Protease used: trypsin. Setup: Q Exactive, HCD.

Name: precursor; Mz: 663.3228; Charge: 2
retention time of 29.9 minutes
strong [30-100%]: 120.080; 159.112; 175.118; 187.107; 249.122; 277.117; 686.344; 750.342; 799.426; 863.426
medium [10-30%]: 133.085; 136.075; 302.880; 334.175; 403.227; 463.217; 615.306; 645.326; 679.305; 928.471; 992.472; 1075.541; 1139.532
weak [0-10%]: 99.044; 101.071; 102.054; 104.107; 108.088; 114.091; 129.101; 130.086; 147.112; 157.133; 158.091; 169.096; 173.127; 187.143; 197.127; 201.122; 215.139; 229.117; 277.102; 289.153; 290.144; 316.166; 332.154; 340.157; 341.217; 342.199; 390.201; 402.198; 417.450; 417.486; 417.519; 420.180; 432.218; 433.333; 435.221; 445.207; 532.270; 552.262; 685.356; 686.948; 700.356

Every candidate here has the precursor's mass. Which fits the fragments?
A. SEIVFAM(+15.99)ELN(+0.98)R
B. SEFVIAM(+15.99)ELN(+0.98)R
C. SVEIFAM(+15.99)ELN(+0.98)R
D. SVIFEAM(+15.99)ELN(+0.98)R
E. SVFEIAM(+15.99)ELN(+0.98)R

Choose E, SVFEIAM(+15.99)ELN(+0.98)R.

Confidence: 99%
Marked peaks:
102.054	imm E
120.080	imm F
158.091	y1-NH3
159.112	a2
169.096	b2-H2O
175.118	y1
187.107	b2
201.122	int(LN(+0.98)-CO)
229.117	int(LN(+0.98))
249.122	int(FE-CO)
277.117	int(FE)
290.144	y2
316.166	b3-H2O
334.175	b3
340.157	y5++
390.201	int(FEI)
403.227	y3
432.218	y7++
435.221	a4
445.207	b4-H2O
463.217	b4
532.270	y4
615.306	y5-CH4SO
679.305	y5
686.344	y6-CH4SO
750.342	y6
799.426	y7-CH4SO
863.426	y7
928.471	y8-CH4SO
992.472	y8
1075.541	y9-CH4SO
1139.532	y9